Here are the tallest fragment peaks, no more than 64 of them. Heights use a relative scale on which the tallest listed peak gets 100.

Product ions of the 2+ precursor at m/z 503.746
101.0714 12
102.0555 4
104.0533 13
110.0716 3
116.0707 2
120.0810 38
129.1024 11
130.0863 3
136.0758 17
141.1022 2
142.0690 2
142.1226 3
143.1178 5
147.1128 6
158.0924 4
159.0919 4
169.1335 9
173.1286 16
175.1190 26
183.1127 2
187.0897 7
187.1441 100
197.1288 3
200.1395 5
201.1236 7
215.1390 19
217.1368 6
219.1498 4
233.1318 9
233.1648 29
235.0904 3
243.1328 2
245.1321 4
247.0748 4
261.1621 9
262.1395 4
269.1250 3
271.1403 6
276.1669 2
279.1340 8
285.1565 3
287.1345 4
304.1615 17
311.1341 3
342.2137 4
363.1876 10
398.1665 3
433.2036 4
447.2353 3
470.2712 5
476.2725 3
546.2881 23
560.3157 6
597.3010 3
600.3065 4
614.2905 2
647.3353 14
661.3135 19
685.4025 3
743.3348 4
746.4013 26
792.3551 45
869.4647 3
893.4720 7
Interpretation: TLMDLEER (confident, 99%)
Chemical formula: C41H71N11O16S; Bonds covered: 6 of 7; Species: Drosophila melanogaster; Order taken from the database: T1-L2
Peak annotations:
ion	m/z
y1	175.1190
y2	304.1615
y3	433.2036
y4	546.2881
y5	661.3135
y6	792.3551
b2	215.1390
y1-NH3	158.0924
y2-NH3	287.1345
b2-H2O	197.1288
a2	187.1441
LM-CO internal	217.1368
LE internal	243.1328
LM internal	245.1321
MD internal	247.0748
imm. E	102.0555
imm. M	104.0533

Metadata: Material from Drosophila melanogaster was analysed. Proteolytic enzyme: trypsin. Which instrument and fragmentation? Q Exactive and HCD.